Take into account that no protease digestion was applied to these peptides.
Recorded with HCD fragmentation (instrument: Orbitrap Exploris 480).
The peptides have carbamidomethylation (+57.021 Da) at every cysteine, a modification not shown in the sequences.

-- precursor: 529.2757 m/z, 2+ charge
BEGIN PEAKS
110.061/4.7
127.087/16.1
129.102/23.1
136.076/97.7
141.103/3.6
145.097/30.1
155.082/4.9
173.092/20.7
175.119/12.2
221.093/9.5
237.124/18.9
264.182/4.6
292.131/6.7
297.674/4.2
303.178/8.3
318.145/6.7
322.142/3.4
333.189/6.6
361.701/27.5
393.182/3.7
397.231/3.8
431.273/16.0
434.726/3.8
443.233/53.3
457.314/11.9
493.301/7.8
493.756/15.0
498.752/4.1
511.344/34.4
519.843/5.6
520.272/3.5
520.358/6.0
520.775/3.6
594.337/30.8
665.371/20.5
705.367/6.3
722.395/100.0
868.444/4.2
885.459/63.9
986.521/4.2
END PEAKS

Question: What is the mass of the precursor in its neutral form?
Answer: Using (m/z − 1.00728) × 2, the mass is 1056.537 Da.

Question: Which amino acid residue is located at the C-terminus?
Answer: Arginine [R].

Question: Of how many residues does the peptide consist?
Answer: Number of residues: 9.

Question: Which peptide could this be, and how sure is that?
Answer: ATYGAYKQR (almost certain)

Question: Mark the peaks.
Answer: 175.119 (y1 +R), 303.178 (y2 +Q), 431.273 (y3 +K), 594.337 (y4 +Y), 297.674 (y4(2+)), 665.371 (y5 +A), 333.189 (y5(2+)), 722.395 (y6 +G), 361.701 (y6(2+)), 885.459 (y7 +Y), 443.233 (y7(2+)), 493.756 (y8(2+) +T), 173.092 (b2 +AT), 393.182 (b4 +YG), 705.367 (y6-NH3), 155.082 (b2-H2O), 318.145 (b3-H2O), 145.097 (a2), 520.272 (precursor-H2O(2+)), 221.093 (int(YG)), 292.131 (int(YGA)), 322.142 (int(TYG)), 136.076 (immonium Y), 520.775 (precursor-H2O(2+) 13C)

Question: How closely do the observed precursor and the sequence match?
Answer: With a calculated m/z of 529.2749, the error comes to +1.5 ppm.

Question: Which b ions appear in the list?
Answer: b2 and b4.

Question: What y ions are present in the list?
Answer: y1, y2, y3, y4, y5, y6, y7 and y8.

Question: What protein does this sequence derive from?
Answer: Lysosomal-associated transmembrane protein 4B (LAPTM4B, Q86VI4), residues 180 to 188.